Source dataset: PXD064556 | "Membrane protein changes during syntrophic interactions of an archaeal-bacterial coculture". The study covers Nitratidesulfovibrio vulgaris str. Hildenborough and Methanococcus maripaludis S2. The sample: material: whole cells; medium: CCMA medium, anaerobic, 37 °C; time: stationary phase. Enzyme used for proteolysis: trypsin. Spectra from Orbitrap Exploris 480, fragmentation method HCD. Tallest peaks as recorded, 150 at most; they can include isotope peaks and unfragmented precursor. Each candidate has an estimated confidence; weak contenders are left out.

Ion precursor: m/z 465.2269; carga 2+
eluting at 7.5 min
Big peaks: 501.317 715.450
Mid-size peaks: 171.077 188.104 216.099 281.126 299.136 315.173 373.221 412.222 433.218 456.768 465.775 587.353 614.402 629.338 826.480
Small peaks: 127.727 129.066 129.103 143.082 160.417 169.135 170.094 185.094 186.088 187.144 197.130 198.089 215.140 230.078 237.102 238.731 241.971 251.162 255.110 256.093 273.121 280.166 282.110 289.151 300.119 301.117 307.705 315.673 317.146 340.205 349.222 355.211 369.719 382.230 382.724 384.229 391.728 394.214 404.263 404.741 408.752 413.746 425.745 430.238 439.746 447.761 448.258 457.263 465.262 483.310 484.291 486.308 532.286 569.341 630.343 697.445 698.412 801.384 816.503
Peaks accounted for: 129.066 [b2+], 186.088 [b3+], 273.121 [a4+], 301.117 [b4+], 315.173 [y6++], 315.673 [y6++ isotope], 433.218 [y4+], 532.286 [y5+], 629.338 [y6+], 630.343 [y6+ isotope], 801.384 [y8+]
Shortlist:
#1 AGGDPVGNSR (fairly confident)
Monoisotopic mass: 928.4363 Da
Mass error: +3.2 ppm
Intensity explained: 12%
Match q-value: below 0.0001
Precursor neutral mass: 928.439 Da
Likely interfering peptide: NTTIPTRK/2 at m/z 465.77, with 216.099 [b2+], 317.146 [b3+], 404.263 [y3+], 501.317 [y4+], 614.402 [y5+], 715.450 [y6+], 816.503 [y7+]